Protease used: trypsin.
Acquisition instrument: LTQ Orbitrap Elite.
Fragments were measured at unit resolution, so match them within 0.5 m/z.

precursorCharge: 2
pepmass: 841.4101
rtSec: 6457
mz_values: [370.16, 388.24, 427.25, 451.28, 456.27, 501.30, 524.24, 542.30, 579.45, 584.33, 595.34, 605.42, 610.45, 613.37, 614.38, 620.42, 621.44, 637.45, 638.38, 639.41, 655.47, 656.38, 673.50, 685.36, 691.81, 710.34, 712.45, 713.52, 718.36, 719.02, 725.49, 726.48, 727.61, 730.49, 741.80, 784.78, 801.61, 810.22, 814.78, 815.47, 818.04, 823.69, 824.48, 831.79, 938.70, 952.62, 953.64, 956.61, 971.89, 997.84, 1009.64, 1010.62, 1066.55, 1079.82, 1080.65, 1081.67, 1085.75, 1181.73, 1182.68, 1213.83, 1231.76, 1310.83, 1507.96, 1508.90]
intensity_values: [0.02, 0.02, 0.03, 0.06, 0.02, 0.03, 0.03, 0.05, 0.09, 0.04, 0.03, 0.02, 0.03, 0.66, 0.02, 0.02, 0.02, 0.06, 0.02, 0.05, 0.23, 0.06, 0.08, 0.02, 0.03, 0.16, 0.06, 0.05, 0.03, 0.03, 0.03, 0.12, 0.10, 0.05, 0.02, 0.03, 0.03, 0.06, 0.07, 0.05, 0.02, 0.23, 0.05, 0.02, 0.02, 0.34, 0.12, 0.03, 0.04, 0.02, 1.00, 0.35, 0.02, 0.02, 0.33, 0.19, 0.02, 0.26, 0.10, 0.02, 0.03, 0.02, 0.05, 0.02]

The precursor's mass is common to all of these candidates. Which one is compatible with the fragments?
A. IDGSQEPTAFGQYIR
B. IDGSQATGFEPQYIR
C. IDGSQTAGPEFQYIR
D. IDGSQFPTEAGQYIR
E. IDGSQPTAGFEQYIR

Best fit: C

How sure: very strong
Identified fragments: 451.28 (y3) | 501.30 (b5) | 579.45 (y4) | 584.33 (b6-H2O) | 655.47 (b7-H2O or y11 2+) | 673.50 (b7) | 712.45 (b8-H2O) | 726.48 (y5) | 730.49 (b8) | 952.62 (y7) | 953.64 (y7 13C) | 956.61 (b10) | 1009.64 (y8) | 1010.62 (y8 13C) | 1080.65 (y9) | 1081.67 (y9 13C) | 1085.75 (b11-H2O) | 1181.73 (y10) | 1182.68 (y10 13C) | 1231.76 (b12) | 1507.96 (b14) | 1508.90 (b14 13C)